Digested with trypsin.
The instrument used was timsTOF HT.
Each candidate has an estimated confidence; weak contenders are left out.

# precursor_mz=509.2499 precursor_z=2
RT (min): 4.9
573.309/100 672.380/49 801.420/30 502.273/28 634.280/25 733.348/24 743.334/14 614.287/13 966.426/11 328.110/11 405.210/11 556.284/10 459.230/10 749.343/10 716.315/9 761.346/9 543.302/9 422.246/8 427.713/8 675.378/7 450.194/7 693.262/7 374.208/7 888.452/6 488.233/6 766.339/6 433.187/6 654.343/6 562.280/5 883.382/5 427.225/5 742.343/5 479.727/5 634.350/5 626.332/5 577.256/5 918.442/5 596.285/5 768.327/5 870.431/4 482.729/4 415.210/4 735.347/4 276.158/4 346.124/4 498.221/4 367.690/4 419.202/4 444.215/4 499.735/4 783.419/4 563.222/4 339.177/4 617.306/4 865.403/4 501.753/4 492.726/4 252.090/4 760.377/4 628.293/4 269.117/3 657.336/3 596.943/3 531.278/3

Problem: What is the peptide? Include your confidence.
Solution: ESEVAQQAR
Conf.: firm, 99%

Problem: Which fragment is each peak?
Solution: 502.27 [y4]; 573.31 [y5]; 672.38 [y6]; 801.42 [y7]; 888.45 [y8]; 346.12 [b3]; 556.28 [y5-NH3]; 328.11 [b3-H2O]; 498.22 [b5-H2O]